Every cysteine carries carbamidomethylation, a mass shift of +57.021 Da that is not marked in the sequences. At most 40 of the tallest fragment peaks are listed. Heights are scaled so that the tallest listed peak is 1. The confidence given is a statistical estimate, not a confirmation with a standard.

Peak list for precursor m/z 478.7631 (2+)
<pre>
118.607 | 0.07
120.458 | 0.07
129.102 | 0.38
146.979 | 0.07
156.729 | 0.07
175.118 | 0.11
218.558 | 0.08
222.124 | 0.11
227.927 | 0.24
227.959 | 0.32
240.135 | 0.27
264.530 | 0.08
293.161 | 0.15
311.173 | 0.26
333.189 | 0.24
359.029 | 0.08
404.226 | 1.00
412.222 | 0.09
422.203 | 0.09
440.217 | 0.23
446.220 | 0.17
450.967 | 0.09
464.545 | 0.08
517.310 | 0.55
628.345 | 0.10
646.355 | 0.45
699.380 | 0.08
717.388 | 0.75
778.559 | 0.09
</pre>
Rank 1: (-17.03)-QKAEIAASR (prob. 0.99)
PTMs: cyclisation to pyroglutamate on the N-terminus
Molecular formula: C40H69N13O14
Calculated monoisotopic mass: 955.5087 Da
Precursor mass error: +3.1 ppm
Intensity explained: 70%
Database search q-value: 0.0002
Neutral mass: 955.512 Da
Order not shown by the fragments: Q1-K2, A7-S8
Peaks accounted for: 175.118 = y1; 222.124 = b2-18; 240.135 = b2; 293.161 = b3-18; 311.173 = b3; 333.189 = y3; 404.226 = y4; 412.222 = a4; 422.203 = b4-18; 440.217 = b4; 517.310 = y5; 628.345 = y6-18; 646.355 = y6; 699.380 = y7-18; 717.388 = y7

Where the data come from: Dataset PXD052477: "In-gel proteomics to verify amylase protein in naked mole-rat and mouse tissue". Species listed for the study: Mus musculus and Heterocephalus glaber. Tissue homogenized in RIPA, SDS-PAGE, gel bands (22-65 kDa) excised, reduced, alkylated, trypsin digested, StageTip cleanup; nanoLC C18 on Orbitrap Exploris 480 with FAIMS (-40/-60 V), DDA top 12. Sample conditions: extract: in-gel tryptic digest. Proteins were subjected to digestion with trypsin. The mass spectrometer used was Orbitrap Exploris 480, with HCD as the fragmentation method.